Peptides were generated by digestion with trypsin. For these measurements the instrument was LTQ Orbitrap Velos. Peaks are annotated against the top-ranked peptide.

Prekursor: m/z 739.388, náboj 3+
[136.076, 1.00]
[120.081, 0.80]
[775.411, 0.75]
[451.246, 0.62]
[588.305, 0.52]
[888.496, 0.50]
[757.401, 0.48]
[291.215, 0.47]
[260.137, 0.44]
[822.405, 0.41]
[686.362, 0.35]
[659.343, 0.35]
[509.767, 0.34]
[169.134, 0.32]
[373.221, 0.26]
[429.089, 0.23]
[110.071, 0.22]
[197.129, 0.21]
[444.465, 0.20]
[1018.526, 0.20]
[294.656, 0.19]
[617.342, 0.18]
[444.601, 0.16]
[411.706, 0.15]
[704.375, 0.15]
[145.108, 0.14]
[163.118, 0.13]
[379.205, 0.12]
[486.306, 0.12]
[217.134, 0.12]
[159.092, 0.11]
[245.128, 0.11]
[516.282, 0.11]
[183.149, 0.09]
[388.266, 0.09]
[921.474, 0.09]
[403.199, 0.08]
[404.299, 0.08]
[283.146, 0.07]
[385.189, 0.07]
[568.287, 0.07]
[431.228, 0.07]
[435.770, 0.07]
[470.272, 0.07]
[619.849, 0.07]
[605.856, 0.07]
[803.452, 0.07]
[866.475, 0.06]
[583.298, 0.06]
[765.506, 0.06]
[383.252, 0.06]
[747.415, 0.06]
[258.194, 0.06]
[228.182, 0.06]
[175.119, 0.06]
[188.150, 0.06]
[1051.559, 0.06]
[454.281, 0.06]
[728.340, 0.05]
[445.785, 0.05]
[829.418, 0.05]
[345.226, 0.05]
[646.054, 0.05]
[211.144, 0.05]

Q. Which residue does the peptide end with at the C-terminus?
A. Lysine (K)

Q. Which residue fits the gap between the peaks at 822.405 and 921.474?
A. Here the gap is 99.069, a match for valine (V) with its residue mass of 99.068.

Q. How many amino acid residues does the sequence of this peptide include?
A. The peptide has 16 residues.

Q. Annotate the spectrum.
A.
291.215 y(1) +K(itraq4)
451.246 y(2) +C(cam)
588.305 y(3) +H
294.656 y(3)^2
659.343 y(4) +A
822.405 y(5) +Y
411.706 y(5)^2
921.474 y(6) +V
1018.526 y(7) +P
509.767 y(7)^2
583.298 y(8)^2 +F
260.137 b(1) +(itraq4)-D
373.221 b(2) +I
470.272 b(3) +P
617.342 b(4) +F
704.375 b(5) +S
775.411 b(6) +A
888.496 b(7) +I
1051.559 b(8) +Y
686.362 b(5)-H2O
757.401 b(6)-H2O
345.226 a(2)
747.415 a(6)
169.134 internal PV-CO
183.149 internal IP-CO
197.129 internal PV
211.144 internal IP
217.134 internal PF-CO
245.128 internal PF
403.199 internal PFSA
431.228 internal PVYA
516.282 internal PFSAI
568.287 internal PVYAH
110.071 imm(H)
120.081 imm(F)
136.076 imm(Y)
145.108 whole tag

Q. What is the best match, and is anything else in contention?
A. (itraq4)-DIPFSAIYFPVYAHC(cam)K(itraq4) - almost certain

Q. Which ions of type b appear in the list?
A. b1, b2, b3, b4, b5, b6, b7 and b8.

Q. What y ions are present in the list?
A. y1, y2, y3, y4, y5, y6, y7 and y8.

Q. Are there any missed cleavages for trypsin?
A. None were missed.

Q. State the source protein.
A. Electrogenic aspartate/glutamate antiporter SLC25A12, mitochondrial (SLC25A12, O75746), residues 491 to 506.